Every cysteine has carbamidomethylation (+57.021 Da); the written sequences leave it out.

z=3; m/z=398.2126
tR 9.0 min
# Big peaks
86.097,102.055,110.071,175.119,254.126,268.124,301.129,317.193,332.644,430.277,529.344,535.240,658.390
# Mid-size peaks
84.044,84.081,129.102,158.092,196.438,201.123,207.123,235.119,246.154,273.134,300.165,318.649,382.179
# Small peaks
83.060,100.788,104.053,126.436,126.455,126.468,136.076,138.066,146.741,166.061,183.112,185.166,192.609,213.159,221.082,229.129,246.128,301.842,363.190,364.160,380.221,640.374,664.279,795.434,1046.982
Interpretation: HYPHEVIAAR, 99%
PTMs: none | Calculated mass: 1191.6149 Da | Cleavages seen: 7 of 9 | Source protein: glutamine--fructose-6-phosphate transaminase (isomerizing) (SMACR_00314, A0A8S9A5X9) | Protein positions: 183-192 | Organism: Sordaria macrospora | Peptide ends: one end was not made by the enzyme | Residues the ladder does not order: H1-Y2, P3-H4
Peak assignments: 84.044 -> E-H2O immonium, 86.097 -> L/I immonium, 102.055 -> E immonium, 110.071 -> H immonium, 136.076 -> Y immonium, 158.092 -> y1-NH3+, 175.119 -> y1+, 185.166 -> int. VI-CO, 207.123 -> int. PH-CO, 213.159 -> int. VI, 229.129 -> y2-NH3+, 235.119 -> int. PH, 246.154 -> y2+, 268.124 -> b4++, 273.134 -> a2+, 300.165 -> y3-NH3+, 301.129 -> b2+, 317.193 -> y3+, 332.644 -> b5++, 364.160 -> int. PHE, 382.179 -> b6++, 430.277 -> y4+, 529.344 -> y5+, 535.240 -> b4+, 640.374 -> y6-H2O+, 658.390 -> y6+, 664.279 -> b5+

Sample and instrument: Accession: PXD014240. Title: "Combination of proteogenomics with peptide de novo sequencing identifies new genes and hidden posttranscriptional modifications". Sample origin: Sordaria macrospora. Recorded for this sample: strain: R19027 (wild type); genotype: wild type; genome: PRJNA391581; material: mycelium; time: 7 days; medium: BMM liquid medium; method: trypsin digestion, pH 8. Digestion enzyme: trypsin.